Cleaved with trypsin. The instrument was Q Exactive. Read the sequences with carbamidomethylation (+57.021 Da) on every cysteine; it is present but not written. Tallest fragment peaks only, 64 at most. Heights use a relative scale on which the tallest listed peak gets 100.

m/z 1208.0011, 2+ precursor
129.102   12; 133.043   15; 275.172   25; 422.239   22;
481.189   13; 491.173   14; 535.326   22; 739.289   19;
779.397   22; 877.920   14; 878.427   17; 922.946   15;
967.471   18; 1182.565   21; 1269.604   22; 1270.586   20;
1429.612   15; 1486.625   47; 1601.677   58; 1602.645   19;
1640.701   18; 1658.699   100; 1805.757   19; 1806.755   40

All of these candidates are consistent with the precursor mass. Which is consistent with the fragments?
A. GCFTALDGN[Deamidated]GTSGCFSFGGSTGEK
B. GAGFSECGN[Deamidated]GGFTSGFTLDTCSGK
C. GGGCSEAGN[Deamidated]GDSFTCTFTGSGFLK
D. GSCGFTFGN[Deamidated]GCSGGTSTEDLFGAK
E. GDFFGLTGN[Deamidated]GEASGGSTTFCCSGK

Choice D (GSCGFTFGN[Deamidated]GCSGGTSTEDLFGAK). Compare the matched b and y ions: 0 for A, 0 for B, 0 for C, 12 for D and 0 for E.

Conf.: fairly high, 90%
Interpreted peaks:
1658.699: y17
1601.677: y16
1486.625: y15
1806.755: y18 isotope
275.172: y3
535.326: y5
1269.604: y13
779.397: y7
422.239: y4
1182.565: y12
1805.757: y18
739.289: b7-18
1640.701: y17-18
967.471: y9
1429.612: y14
133.043: C(cam) immonium
491.173: b5-18
129.102: y1-18